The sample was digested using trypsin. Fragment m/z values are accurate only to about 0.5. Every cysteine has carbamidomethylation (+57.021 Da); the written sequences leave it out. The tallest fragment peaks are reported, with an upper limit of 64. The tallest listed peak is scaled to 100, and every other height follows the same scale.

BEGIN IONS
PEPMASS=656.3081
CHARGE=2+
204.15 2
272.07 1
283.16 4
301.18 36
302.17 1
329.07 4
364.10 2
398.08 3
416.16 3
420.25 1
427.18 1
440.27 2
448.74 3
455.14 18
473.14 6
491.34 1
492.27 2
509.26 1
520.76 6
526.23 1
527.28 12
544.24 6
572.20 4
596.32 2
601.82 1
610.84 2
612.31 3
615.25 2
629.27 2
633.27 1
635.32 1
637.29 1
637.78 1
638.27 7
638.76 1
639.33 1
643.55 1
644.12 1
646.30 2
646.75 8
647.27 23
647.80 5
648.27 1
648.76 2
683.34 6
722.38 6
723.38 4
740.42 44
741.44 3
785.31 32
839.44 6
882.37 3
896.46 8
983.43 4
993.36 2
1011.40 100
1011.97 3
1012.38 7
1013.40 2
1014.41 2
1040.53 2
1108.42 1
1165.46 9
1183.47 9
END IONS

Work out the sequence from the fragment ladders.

Given a precursor m/z of 656.3081 and a charge of 2+, the neutral mass equals 1310.602 Da.

Reading from the C-terminal end, the y series starts at water plus a proton (19.018):
y2 204.15: +185.13 = possibly A + N, or G + K/Q (order not shown)
y3 301.18: +97.03 = P
y5 527.28: +226.10 = possibly E + P, or L/I + L/I (order not shown)
y6 683.34: +156.06 = R
y7 740.42: +57.08 = G
y8 839.44: +99.02 = V
y9 896.46: +57.02 = G
Spacing between the final y ion and MH+: 415.15 = an unresolved gap

Start at 1.007 (a proton) and follow the b series from the N-terminus:
b? 329.07: +328.06 = an unresolved gap
b? 416.16: +87.09 = S
b? 473.14: +56.98 = G
b? 572.20: +99.06 = V
b? 785.31: +213.11 = possibly G + R, or N + V (order not shown)
b? 882.37: +97.06 = P
b? 1011.40: +129.03 = E
b? 1108.42: +97.02 = P
b? 1165.46: +57.04 = G
What is left from the last b ion to MH+ less water: 128.14 = K/Q

From these steps alone: <gap 328.06>SGVGRPEPG(K/Q).

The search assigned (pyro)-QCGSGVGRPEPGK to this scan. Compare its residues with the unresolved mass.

The gap of 328.06 is (pyro)-QC(cam)G, calculated 328.084.
The peptide's calculated mass is 1310.604 Da.

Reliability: very strong, 99%
Assignments: 204.15: y2; 301.18: y3; 527.28: y5; 683.34: y6; 740.42: y7; 839.44: y8; 896.46: y9; 448.74: y9 2+; 492.27: y10 2+; 520.76: y11 2+; 329.07: b3; 416.16: b4; 473.14: b5; 572.20: b6; 785.31: b8; 882.37: b9; 1011.40: b10; 1108.42: b11; 1165.46: b12; 283.16: y3-H2O; 722.38: y7-H2O; 1183.47: y12-NH3; 398.08: b4-H2O; 455.14: b5-H2O; 612.31: b7-NH3; 993.36: b10-H2O; 544.24: a6; 647.27: precursor-H2O 2+; 741.44: y7 isotope